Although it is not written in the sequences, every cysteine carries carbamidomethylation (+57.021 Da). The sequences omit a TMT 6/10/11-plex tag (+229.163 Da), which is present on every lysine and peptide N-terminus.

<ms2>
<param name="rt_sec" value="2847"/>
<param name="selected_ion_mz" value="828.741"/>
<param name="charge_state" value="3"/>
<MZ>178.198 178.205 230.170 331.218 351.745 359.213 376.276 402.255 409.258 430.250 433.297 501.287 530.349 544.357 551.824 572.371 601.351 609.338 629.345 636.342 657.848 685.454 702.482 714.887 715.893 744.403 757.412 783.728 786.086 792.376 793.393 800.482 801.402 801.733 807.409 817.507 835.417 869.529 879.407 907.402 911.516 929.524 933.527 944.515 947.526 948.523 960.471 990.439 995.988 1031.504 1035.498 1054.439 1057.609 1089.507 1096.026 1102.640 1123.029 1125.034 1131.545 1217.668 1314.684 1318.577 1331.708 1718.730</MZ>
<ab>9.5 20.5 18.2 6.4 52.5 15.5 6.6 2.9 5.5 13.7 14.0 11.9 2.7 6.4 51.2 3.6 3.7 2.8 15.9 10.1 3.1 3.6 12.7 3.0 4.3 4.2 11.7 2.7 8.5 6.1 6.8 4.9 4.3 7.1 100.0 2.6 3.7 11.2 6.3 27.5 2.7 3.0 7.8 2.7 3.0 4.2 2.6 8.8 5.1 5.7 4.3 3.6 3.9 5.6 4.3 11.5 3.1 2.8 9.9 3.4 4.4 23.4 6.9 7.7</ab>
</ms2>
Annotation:
y_1: 376.276
y_2: 433.297
y_4: 702.482
y_4(2+): 351.745
y_5: 817.507
y_5(2+): 409.258
y_8: 1102.640
y_8(2+): 551.824
y_9: 1217.668
y_9(2+): 609.338
y_10: 1331.708
y_11(2+): 715.893
b_1: 359.213
b_2: 430.250
b_3: 501.287
b_4: 629.345
b_5: 792.376
b_6: 907.402
b_7: 1054.439
y_3-NH3: 572.371
y_4-NH3: 685.454
y_5-NH3: 800.482
y_6-NH3: 929.524
y_10-NH3: 1314.684
y_10-NH3(2+): 657.848
b_7-CH4SO: 990.439
b_8-CH4SO: 1089.507
b_10-CH4SO: 1318.577
b_14-CH4SO: 1718.730
a_1: 331.218
a_2: 402.255
a_4: 601.351
a_6: 879.407
precursor-CH4SO(3+): 807.409
tag ion: 230.170
Candidate: EAAQM[Dioxidation]DM[Oxidation]VNDGVEDLRGK
Reliability: good
PTMs: dioxidation on M5 and oxidation on M7 | Share of listed intensity explained: 73% | Bonds covered: 14 of 17 | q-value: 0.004 | Protein: Glutathione S-transferase P 1 (Gstp1, P19157) | Observed mass: 2483.201 Da

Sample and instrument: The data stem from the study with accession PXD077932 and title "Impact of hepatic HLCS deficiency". Sample organism: Mus musculus. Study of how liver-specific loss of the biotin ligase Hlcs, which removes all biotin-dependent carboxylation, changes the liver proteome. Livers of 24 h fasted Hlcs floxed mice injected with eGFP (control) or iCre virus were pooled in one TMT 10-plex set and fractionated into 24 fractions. Cleavage enzyme: trypsin. Tandem mass spectra were obtained on Orbitrap Fusion Lumos by means of HCD fragmentation.